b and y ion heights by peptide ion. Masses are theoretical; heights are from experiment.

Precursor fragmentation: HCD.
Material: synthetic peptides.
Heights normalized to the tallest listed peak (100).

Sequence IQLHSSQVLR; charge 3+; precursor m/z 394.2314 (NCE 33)
175.119 ... 28 y1; 242.150 ... 9 b2; 246.650 ... 1 b4 2+; 288.203 ... 15 y2; 290.166 ... 1 b5 2+; 333.682 ... 1 b6 2+;
355.234 ... 1 b3; 387.271 ... 16 y3; 413.730 ... 50 y7 2+; 470.272 ... 5 y8 2+; 492.293 ... 2 b4; 515.330 ... 12 y4;
534.301 ... 2 y9 2+; 579.325 ... 1 b5; 602.362 ... 35 y5; 666.357 ... 1 b6; 689.394 ... 100 y6; 794.416 ... 1 b7;
826.453 ... 36 y7; 939.537 ... 1 y8

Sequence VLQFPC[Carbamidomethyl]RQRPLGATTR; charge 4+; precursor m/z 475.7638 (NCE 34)
175.119 ... 7 y1; 213.160 ... 4 b2; 276.167 ... 1 y2; 341.218 ... 1 b3; 358.208 ... 1 y7 2+; 436.259 ... 1 y8 2+;
439.239 ... 1 y11 3+; 448.251 ... 1 y4; 471.590 ... 9 y12 3+; 500.288 ... 2 y9 2+; 505.273 ... 3 y5; 515.269 ... 2 b8 2+;
520.612 ... 24 y13 3+; 563.298 ... 100 y14 3+; 593.319 ... 1 b9 2+; 600.993 ... 68 y15 3+; 618.357 ... 1 y6; 658.354 ... 1 y11 2+;
706.881 ... 3 y12 2+; 715.410 ... 8 y7; 780.415 ... 1 y13 2+

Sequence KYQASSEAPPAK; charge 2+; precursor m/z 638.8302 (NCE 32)
147.113 ... 12 y1; 218.150 ... 3 y2; 292.166 ... 12 b2; 315.203 ... 24 y3; 393.703 ... 1 y8 2+; 397.688 ... 1 b7 2+;
412.255 ... 100 y4; 420.224 ... 9 b3; 433.206 ... 4 b8 2+; 481.733 ... 5 b9 2+; 483.293 ... 21 y5; 491.261 ... 7 b4;
493.251 ... 2 y10 2+; 530.259 ... 2 b10 2+; 565.777 ... 1 b11 2+; 574.783 ... 1 y11 2+; 578.293 ... 3 b5; 612.335 ... 3 y6;
665.325 ... 1 b6; 699.367 ... 8 y7; 786.399 ... 19 y8; 794.368 ... 11 b7; 857.436 ... 31 y9; 865.405 ... 38 b8;
962.458 ... 5 b9; 985.495 ... 29 y10; 1059.510 ... 1 b10; 1130.548 ... 7 b11; 1148.558 ... 27 y11

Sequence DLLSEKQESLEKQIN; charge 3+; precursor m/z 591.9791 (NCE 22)
133.061 ... 33 y1; 229.118 ... 58 b2; 246.145 ... 4 y2; 316.174 ... 1 y5 2+; 342.202 ... 20 b3; 372.716 ... 6 y6 2+;
374.203 ... 1 y3; 407.719 ... 2 b7 2+; 416.232 ... 3 y7 2+; 429.234 ... 4 b4; 472.240 ... 6 b8 2+; 480.753 ... 1 y8 2+;
502.298 ... 10 y4; 515.756 ... 8 b9 2+; 544.783 ... 1 y9 2+; 572.298 ... 3 b10 2+; 608.830 ... 5 y10 2+; 631.341 ... 24 y5;
636.820 ... 3 b11 2+; 673.352 ... 12 y11 2+; 686.372 ... 1 b6; 700.867 ... 1 b12 2+; 716.868 ... 90 y12 2+; 744.425 ... 11 y6;
764.896 ... 30 b13 2+; 773.410 ... 100 y13 2+; 814.430 ... 4 b7; 821.438 ... 32 b14 2+; 831.457 ... 6 y7; 943.473 ... 4 b8;
960.500 ... 2 y8; 1030.505 ... 5 b9; 1088.558 ... 1 y9; 1143.589 ... 1 b10; 1272.632 ... 1 b11

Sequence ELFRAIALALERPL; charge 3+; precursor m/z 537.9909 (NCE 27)
229.155 ... 7 y2; 243.134 ... 5 b2; 309.174 ... 2 b5 2+; 314.195 ... 22 y5 2+; 349.713 ... 8 y6 2+; 365.716 ... 4 b6 2+;
385.256 ... 15 y3; 401.235 ... 17 b7 2+; 406.255 ... 7 y7 2+; 441.774 ... 1 y8 2+; 457.777 ... 11 b8 2+; 493.295 ... 5 b9 2+;
514.298 ... 80 y4; 546.303 ... 1 b4; 611.885 ... 2 y11 2+; 617.341 ... 7 b5; 627.382 ... 100 y5; 685.419 ... 22 y12 2+;
692.409 ... 9 b12 2+; 698.420 ... 96 y6; 730.425 ... 13 b6; 741.961 ... 2 y13 2+; 801.462 ... 66 b7; 811.504 ... 19 y7;
882.541 ... 14 y8; 914.546 ... 27 b8; 985.583 ... 23 b9; 1098.667 ... 1 b10

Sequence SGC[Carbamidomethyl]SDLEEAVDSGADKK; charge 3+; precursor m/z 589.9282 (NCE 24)
145.061 ... 14 b2; 147.113 ... 1 y1; 275.208 ... 8 y2; 303.166 ... 3 y6 2+; 305.091 ... 14 b3; 360.680 ... 2 y7 2+;
390.235 ... 1 y3; 392.123 ... 1 b4; 410.214 ... 3 y8 2+; 445.733 ... 3 y9 2+; 507.150 ... 3 b5; 510.254 ... 3 y10 2+;
518.293 ... 4 y5; 574.775 ... 7 y11 2+; 605.325 ... 9 y6; 620.234 ... 2 b6; 631.317 ... 11 y12 2+; 688.831 ... 21 y13 2+;
720.352 ... 18 y7; 732.347 ... 100 y14 2+; 749.277 ... 3 b7; 812.362 ... 53 y15 2+; 819.421 ... 8 y8; 840.873 ... 24 y16 2+;
878.320 ... 5 b8; 890.458 ... 6 y9; 949.357 ... 4 b9; 1019.500 ... 4 y10; 1148.543 ... 2 y11; 1163.452 ... 1 b11

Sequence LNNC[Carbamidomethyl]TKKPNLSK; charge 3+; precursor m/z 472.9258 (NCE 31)
147.113 ... 9 y1; 228.134 ... 10 b2; 234.145 ... 10 y2; 279.666 ... 4 y5 2+; 342.177 ... 2 b3; 343.713 ... 2 y6 2+;
347.229 ... 3 y3; 407.761 ... 2 y7 2+; 430.226 ... 2 b7 2+; 458.285 ... 4 y8 2+; 535.774 ... 1 b9 2+; 538.300 ... 13 y9 2+;
558.325 ... 27 y5; 595.322 ... 45 y10 2+; 635.832 ... 7 b11 2+; 652.343 ... 100 y11 2+; 686.420 ... 10 y6; 814.515 ... 4 y7;
915.562 ... 5 y8; 1070.541 ... 2 b9; 1075.593 ... 3 y9

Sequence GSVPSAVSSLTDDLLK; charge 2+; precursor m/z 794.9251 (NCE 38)
147.113 ... 61 y1; 260.197 ... 59 y2; 373.281 ... 21 y3; 488.308 ... 24 y4; 704.383 ... 22 y6; 817.467 ... 18 y7;
904.499 ... 29 y8; 991.531 ... 100 y9; 1090.599 ... 24 y10; 1161.636 ... 21 y11; 1248.668 ... 34 y12; 1345.721 ... 24 y13

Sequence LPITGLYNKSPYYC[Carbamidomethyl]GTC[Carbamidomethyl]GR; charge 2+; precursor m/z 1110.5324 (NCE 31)
175.119 ... 5 y1; 211.144 ... 35 b2; 232.140 ... 5 y2; 324.228 ... 8 b3; 392.171 ... 7 y3; 425.276 ... 10 b4;
482.297 ... 33 b5; 493.219 ... 3 y4; 550.240 ... 16 y5; 567.229 ... 2 y9 2+; 595.381 ... 19 b6; 674.792 ... 3 y11 2+;
710.271 ... 20 y6; 731.814 ... 2 y12 2+; 758.445 ... 10 b7; 813.345 ... 4 y13 2+; 869.887 ... 2 y14 2+; 872.488 ... 9 b8;
873.334 ... 13 y7; 898.398 ... 10 y15 2+; 948.922 ... 27 y16 2+; 1000.583 ... 12 b9; 1005.464 ... 4 y17 2+; 1036.397 ... 6 y8;
1053.990 ... 29 y18 2+; 1087.615 ... 16 b10; 1133.450 ... 100 y9; 1220.482 ... 83 y10; 1347.731 ... 2 b12; 1348.577 ... 26 y11;
1462.620 ... 38 y12; 1510.794 ... 2 b13; 1625.683 ... 31 y13; 1670.825 ... 2 b14; 1738.768 ... 5 y14; 1795.789 ... 13 y15;
1896.837 ... 9 y16

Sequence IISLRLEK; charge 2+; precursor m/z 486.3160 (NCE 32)
147.113 ... 5 y1; 227.175 ... 11 b2; 276.155 ... 1 y2; 314.207 ... 1 b3; 329.716 ... 1 y5 2+; 373.232 ... 3 y6 2+;
389.239 ... 1 y3; 413.263 ... 1 b7 2+; 429.774 ... 11 y7 2+; 545.341 ... 2 y4; 583.393 ... 1 b5; 658.425 ... 5 y5;
696.477 ... 1 b6; 745.457 ... 100 y6; 825.519 ... 5 b7; 858.541 ... 22 y7

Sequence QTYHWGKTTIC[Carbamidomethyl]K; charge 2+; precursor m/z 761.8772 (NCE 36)
147.113 ... 14 y1; 230.114 ... 8 b2; 307.143 ... 100 y2; 420.228 ... 21 y3; 565.792 ... 9 y9 2+; 773.337 ... 8 b6;
807.439 ... 48 y7; 993.519 ... 42 y8

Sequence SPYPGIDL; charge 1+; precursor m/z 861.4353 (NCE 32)
185.092 ... 8 b2; 247.129 ... 6 y2; 348.155 ... 8 b3; 360.213 ... 3 y3; 417.234 ... 1 y4; 445.208 ... 3 b4;
502.230 ... 7 b5; 514.287 ... 100 y5; 615.314 ... 6 b6; 677.350 ... 11 y6; 730.341 ... 4 b7; 774.403 ... 1 y7

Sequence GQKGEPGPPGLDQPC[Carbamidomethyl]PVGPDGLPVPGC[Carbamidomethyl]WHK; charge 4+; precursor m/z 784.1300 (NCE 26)
147.113 ... 2 y1; 186.087 ... 2 b2; 284.172 ... 3 y2; 314.182 ... 1 b3; 371.204 ... 1 b4; 376.190 ... 3 b8 2+;
392.682 ... 23 y6 2+; 424.717 ... 1 b9 2+; 442.216 ... 1 y7 2+; 453.227 ... 2 b10 2+; 470.251 ... 2 y3; 490.742 ... 14 y8 2+;
500.246 ... 18 b5; 509.769 ... 3 b11 2+; 567.283 ... 2 b12 2+; 575.795 ... 2 y10 2+; 597.299 ... 1 b6; 624.968 ... 1 y17 3+;
630.282 ... 1 y4; 631.312 ... 8 b13 2+; 654.321 ... 8 b7; 679.839 ... 2 b14 2+; 681.835 ... 1 y12 2+; 687.303 ... 3 y5;
710.346 ... 4 y13 2+; 751.373 ... 4 b8; 759.854 ... 5 b15 2+; 784.356 ... 100 y6; 808.406 ... 12 y15 2+; 827.400 ... 2 y23 3+;
857.914 ... 4 b17 2+; 883.424 ... 3 y7; 886.425 ... 5 b18 2+; 905.448 ... 2 b10; 936.948 ... 8 y17 2+; 980.477 ... 29 y8;
983.478 ... 5 y28 3+; 992.465 ... 3 b20 2+; 1018.532 ... 2 b11; 1020.976 ... 10 b21 2+; 1077.518 ... 7 b22 2+; 1133.559 ... 3 b12;
1150.583 ... 2 y10; 1261.617 ... 7 b13

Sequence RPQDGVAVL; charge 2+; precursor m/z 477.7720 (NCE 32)
132.102 ... 22 y1; 231.170 ... 8 y2; 327.172 ... 4 b6 2+; 362.690 ... 5 b7 2+; 412.225 ... 6 b8 2+; 497.247 ... 6 b4;
554.268 ... 10 b5; 653.337 ... 33 b6; 724.374 ... 100 b7; 823.442 ... 28 b8